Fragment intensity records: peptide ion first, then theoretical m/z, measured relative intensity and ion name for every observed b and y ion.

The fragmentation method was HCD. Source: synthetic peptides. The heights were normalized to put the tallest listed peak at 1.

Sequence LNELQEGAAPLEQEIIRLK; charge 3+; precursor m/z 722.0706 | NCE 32
(147.113, 0.05) [y1]
(228.134, 0.69) [b2]
(260.197, 0.05) [y2]
(357.177, 0.87) [b3]
(386.258, 0.01) [y6(2+)]
(416.298, 0.24) [y3]
(450.287, 0.01) [y7(2+)]
(470.261, 0.08) [b4]
(514.809, 0.04) [y8(2+)]
(529.382, 0.17) [y4]
(571.351, 0.03) [y9(2+)]
(598.320, 0.04) [b5]
(619.877, 0.92) [y10(2+)]
(642.466, 0.18) [y5]
(655.396, 0.31) [y11(2+)]
(690.914, 0.07) [y12(2+)]
(719.425, 0.45) [y13(2+)]
(727.362, 0.03) [b6]
(771.509, 0.20) [y6]
(783.946, 0.36) [y14(2+)]
(847.975, 0.29) [y15(2+)]
(855.421, 0.02) [b8]
(899.567, 0.29) [y7]
(904.517, 0.18) [y16(2+)]
(926.458, 0.04) [b9]
(953.007, 0.01) [b17(2+)]
(969.039, 0.11) [y17(2+)]
(1023.511, 0.01) [b10]
(1026.060, 0.04) [y18(2+)]
(1028.610, 0.25) [y8]
(1141.694, 0.10) [y9]
(1238.747, 1.00) [y10]
(1309.784, 0.22) [y11]
(1380.821, 0.04) [y12]
(1437.842, 0.15) [y13]
(1566.885, 0.07) [y14]

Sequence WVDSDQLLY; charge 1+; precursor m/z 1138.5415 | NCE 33
(182.081, 0.04) [y1]
(286.155, 1.00) [b2]
(295.165, 0.13) [y2]
(401.182, 0.64) [b3]
(488.214, 0.26) [b4]
(603.241, 0.73) [b5]
(731.299, 0.64) [b6]
(844.384, 0.52) [b7]
(957.468, 0.11) [b8]

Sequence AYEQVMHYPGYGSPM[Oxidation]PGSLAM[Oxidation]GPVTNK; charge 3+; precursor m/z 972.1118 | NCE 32
(147.113, 0.07) [y1]
(235.108, 0.15) [b2]
(261.156, 0.12) [y2]
(362.203, 0.25) [y3]
(364.150, 0.05) [b3]
(492.209, 0.09) [b4]
(558.325, 0.14) [y5]
(591.277, 0.14) [b5]
(594.308, 0.51) [y12(2+)]
(615.346, 0.34) [y6]
(667.826, 0.03) [y13(2+)]
(670.292, 0.03) [b11(2+)]
(716.352, 0.20) [y14(2+)]
(722.318, 0.08) [b6]
(742.319, 0.02) [b13(2+)]
(762.381, 0.22) [y7]
(833.419, 0.23) [y8]
(859.377, 0.29) [b7]
(946.503, 0.09) [y9]
(1022.440, 0.52) [b8]
(1033.535, 0.12) [y10]
(1090.556, 0.13) [y11]
(1119.493, 0.03) [b9]
(1162.529, 0.03) [y22(2+)]
(1176.514, 0.09) [b10]
(1187.609, 1.00) [y12]
(1334.644, 0.04) [y13]
(1339.578, 0.12) [b11]
(1396.599, 0.06) [b12]
(1431.697, 0.03) [y14]
(1483.631, 0.15) [b13]
(1727.719, 0.06) [b15]

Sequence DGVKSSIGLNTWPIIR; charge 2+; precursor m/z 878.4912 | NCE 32
(173.056, 0.04) [b2]
(175.119, 0.24) [y1]
(272.124, 0.09) [b3]
(288.203, 0.06) [y2]
(400.219, 0.07) [b4]
(487.251, 0.21) [b5]
(498.340, 0.51) [y4]
(574.283, 0.13) [b6]
(684.419, 0.15) [y5]
(687.367, 0.10) [b7]
(742.933, 0.52) [y13(2+)]
(744.389, 0.03) [b8]
(785.467, 0.13) [y6]
(792.467, 0.06) [y14(2+)]
(820.978, 0.16) [y15(2+)]
(857.473, 0.05) [b9]
(899.510, 0.31) [y7]
(1012.594, 0.17) [y8]
(1069.615, 1.00) [y9]
(1072.563, 0.02) [b11]
(1182.699, 0.26) [y10]
(1258.643, 0.03) [b12]
(1269.731, 0.38) [y11]
(1356.763, 0.54) [y12]
(1484.858, 0.03) [y13]

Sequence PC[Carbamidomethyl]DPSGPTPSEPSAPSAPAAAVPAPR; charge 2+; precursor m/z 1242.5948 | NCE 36
(258.091, 0.10) [b2]
(272.172, 0.09) [y2]
(373.118, 0.43) [b3]
(440.262, 0.41) [y4]
(470.170, 0.04) [b4]
(539.330, 0.08) [y5]
(610.367, 0.08) [y6]
(614.224, 0.08) [b6]
(812.324, 0.11) [b8]
(849.494, 0.35) [y9]
(920.531, 0.09) [y10]
(1104.616, 0.61) [y12]
(1125.452, 0.03) [b11]
(1175.653, 0.13) [y13]
(1262.685, 0.08) [y14]
(1359.738, 1.00) [y15]
(1488.781, 0.10) [y16]
(1575.812, 0.08) [y17]
(1672.865, 0.50) [y18]
(1927.987, 0.05) [y21]

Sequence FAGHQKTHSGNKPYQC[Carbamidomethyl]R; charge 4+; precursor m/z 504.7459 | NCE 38
(175.119, 0.09) [y1]
(219.113, 0.10) [b2]
(335.150, 0.07) [y2]
(362.166, 0.26) [y5(2+)]
(389.188, 0.03) [b11(3+)]
(416.196, 0.09) [y10(3+)]
(454.230, 0.06) [b8(2+)]
(463.208, 0.21) [y3]
(535.263, 0.04) [y13(3+)]
(555.261, 0.18) [y9(2+)]
(580.950, 0.05) [y14(3+)]
(583.279, 0.08) [b11(2+)]
(599.957, 0.15) [y15(3+)]
(623.636, 0.09) [y16(3+)]
(623.791, 0.07) [y10(2+)]
(626.271, 0.31) [y4]
(674.315, 0.08) [y11(2+)]
(723.324, 1.00) [y5]
(738.362, 0.09) [y12(2+)]
(802.392, 0.05) [y13(2+)]
(965.462, 0.05) [y7]
(1022.484, 0.06) [y8]
(1109.516, 0.07) [y9]

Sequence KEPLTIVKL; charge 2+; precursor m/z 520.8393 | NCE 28
(132.102, 0.04) [y1]
(258.145, 0.14) [b2]
(260.197, 0.31) [y2]
(355.198, 0.01) [b3]
(359.265, 0.08) [y3]
(391.245, 0.01) [b7(2+)]
(392.271, 0.20) [y7(2+)]
(455.292, 0.02) [b8(2+)]
(468.282, 0.03) [b4]
(472.349, 0.04) [y4]
(569.329, 0.04) [b5]
(573.397, 0.09) [y5]
(682.413, 0.15) [b6]
(686.481, 0.03) [y6]
(781.482, 0.41) [b7]
(783.534, 1.00) [y7]
(909.577, 0.03) [b8]
(912.576, 0.18) [y8]

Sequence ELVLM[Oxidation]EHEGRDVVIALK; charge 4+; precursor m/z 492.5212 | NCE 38
(147.113, 1.00) [y1]
(243.134, 0.10) [b2]
(260.197, 0.39) [y2]
(331.234, 0.31) [y3]
(412.907, 0.12) [y11(3+)]
(444.318, 0.13) [y4]
(455.921, 0.02) [y12(3+)]
(485.806, 0.17) [y9(2+)]
(499.237, 0.02) [b8(2+)]
(504.933, 0.18) [y13(3+)]
(542.628, 0.23) [y14(3+)]
(543.386, 0.04) [y5]
(546.284, 0.04) [b14(3+)]
(550.327, 0.15) [y10(2+)]
(602.322, 0.03) [b5]
(618.857, 0.39) [y11(2+)]
(642.455, 0.02) [y6]
(683.378, 0.34) [y12(2+)]
(756.896, 0.18) [y13(2+)]
(813.438, 0.07) [y14(2+)]
(970.604, 0.04) [y9]
(1099.647, 0.03) [y10]